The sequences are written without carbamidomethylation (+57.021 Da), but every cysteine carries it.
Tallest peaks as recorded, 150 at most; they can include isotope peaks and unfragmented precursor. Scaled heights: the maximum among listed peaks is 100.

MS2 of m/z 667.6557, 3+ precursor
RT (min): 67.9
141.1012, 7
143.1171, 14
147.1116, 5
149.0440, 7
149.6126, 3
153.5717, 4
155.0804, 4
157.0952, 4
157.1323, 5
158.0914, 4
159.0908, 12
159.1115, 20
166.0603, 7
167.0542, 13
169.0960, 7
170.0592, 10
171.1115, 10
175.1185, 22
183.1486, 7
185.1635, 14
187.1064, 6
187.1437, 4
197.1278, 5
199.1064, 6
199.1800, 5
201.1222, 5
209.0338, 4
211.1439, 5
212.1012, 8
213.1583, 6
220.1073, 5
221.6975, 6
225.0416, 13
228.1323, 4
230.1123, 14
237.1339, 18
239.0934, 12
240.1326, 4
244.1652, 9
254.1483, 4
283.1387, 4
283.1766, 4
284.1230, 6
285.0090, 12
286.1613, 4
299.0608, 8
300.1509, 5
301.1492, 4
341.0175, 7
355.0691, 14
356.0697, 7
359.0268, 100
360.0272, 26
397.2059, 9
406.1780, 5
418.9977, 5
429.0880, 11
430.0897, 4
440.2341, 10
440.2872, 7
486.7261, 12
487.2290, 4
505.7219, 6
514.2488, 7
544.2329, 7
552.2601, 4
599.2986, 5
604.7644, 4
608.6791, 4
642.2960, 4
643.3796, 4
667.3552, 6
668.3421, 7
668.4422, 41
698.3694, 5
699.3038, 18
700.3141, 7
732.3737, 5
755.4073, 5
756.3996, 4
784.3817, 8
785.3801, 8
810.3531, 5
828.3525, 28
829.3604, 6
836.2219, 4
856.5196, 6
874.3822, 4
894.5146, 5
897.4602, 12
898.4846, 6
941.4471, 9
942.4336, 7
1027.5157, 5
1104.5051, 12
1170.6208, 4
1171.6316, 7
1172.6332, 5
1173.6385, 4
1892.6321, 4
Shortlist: {"KWWPADLYLEGSDQHR": 0.99}
PTMs: none
Elemental formula: C92H129N25O26
Precursor mass error: -4.4 ppm
Share of listed intensity explained: 20%
Protein: Isoleucine--tRNA ligase (ileS, A0A0K2G8W7)
Residues: 566-581
Protein's organism: Nitrospira moscoviensis
Observed mass: 1999.945 Da
Order not shown by the fragments: K1-W2, W3-D6, S12-D13, Q14-H15
Peak labels: 175.1185 = y1, 440.2341 = y3, 642.2960 = y5, 699.3038 = y6, 828.3525 = y7, 941.4471 = y8, 1104.5051 = y9, 158.0914 = b2 2+, 784.3817 = b6, 897.4602 = b7, 810.3531 = y7-H2O, 406.1780 = y7-NH3 2+, 544.2329 = y9-NH3 2+, 284.1230 = internal PAD, 397.2059 = internal PADL, 159.0908 = W immonium, 829.3604 = y7 M+1

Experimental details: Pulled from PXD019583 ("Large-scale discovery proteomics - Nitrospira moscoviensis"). The biological source of the sample is Nitrospira moscoviensis. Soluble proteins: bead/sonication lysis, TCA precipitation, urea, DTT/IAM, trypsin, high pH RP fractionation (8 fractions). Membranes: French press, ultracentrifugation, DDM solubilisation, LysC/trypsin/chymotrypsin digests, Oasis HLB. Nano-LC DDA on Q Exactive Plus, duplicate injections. Sample conditions: run type: fraction series; strain: M-1; genome: NZ_CP011801.1; material: cells; medium: NOB mineral salts medium with nitrite; setting: membrane bioreactor, steady state; extract: soluble protein fraction, high pH reversed-phase fractionated; fraction: high pH fraction 6. The digesting enzyme was trypsin.